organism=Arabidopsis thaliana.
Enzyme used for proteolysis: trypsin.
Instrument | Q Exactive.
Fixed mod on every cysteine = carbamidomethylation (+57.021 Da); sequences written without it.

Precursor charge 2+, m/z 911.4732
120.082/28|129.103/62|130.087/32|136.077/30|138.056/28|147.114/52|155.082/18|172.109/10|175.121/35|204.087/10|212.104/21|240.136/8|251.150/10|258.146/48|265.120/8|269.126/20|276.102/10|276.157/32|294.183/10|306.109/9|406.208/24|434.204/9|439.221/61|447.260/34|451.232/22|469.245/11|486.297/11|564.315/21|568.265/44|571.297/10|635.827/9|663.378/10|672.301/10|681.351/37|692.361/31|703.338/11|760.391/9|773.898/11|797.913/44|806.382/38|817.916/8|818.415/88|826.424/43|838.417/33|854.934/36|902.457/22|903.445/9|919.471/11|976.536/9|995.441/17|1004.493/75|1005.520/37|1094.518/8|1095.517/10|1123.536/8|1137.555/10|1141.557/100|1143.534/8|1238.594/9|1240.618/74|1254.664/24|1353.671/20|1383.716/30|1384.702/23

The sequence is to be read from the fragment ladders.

Precursor m/z 911.4732, charge 2+, neutral mass 1820.932 Da.

y ions in order from the C-terminus, measured from water plus a proton (19.018):
y1 147.114: +128.096 = K
y2 276.157: +129.043 = E
y3 439.221: +163.064 = Y
y4 568.265: +129.044 = E
y5 681.351: +113.086 = L/I
y6 818.415: +137.064 = H
y7 1004.493: +186.078 = W
y8 1141.557: +137.064 = H
y9 1240.618: +99.061 = V
Last y ion to whole peptide (MH+): 581.32 = an unassigned stretch

Starting from a proton (1.007), the b series reads from the N-terminus:
b(n) 469.245: +468.238 = an unassigned stretch
b(n) 1254.664: +785.419 = an unassigned stretch
b(n) 1383.716: +129.052 = E
What remains between the final b ion and the whole peptide (MH+, less water)? 420.21 = an unassigned stretch

From b 469.245, y 1240.618 and the neutral mass: 113.08 = L/I

Sequence with mass gaps: {468.238}LVHWHLEYEK. Leu and Ile weigh the same, so both are written L.

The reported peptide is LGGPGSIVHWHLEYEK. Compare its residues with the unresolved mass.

468.238: LGGPGS, 468.233 by calculation
Its calculated mass is 1820.921 Da, and the precursor gives 1820.932.

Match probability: 99%
Interpreted peaks: 129.10 (y1-H2O) | 130.09 (y1-NH3) | 136.08 (Y immonium) | 147.11 (y1) | 155.08 (int(GP)) | 212.10 (int(GGP)) | 251.15 (int(HL)) | 258.15 (y2-H2O) | 269.13 (int(GGPG)) | 276.16 (y2) | 439.22 (y3) | 451.23 (b6-H2O) | 469.25 (b6) | 564.32 (b7-H2O) | 568.27 (y4) | 571.30 (b11++) | 663.38 (b8-H2O) | 681.35 (y5) | 692.36 (b13++) | 773.90 (b14++) | 797.91 (y13++) | 817.92 (y14-NH3++) | 818.42 (y6) | 826.42 (y14++) | 838.42 (b15++) | 854.93 (y15++) | 902.46 (parent-H2O++) | 1004.49 (y7) | 1123.54 (y8-H2O) | 1141.56 (y8) | 1240.62 (y9) | 1254.66 (b12) | 1383.72 (b13)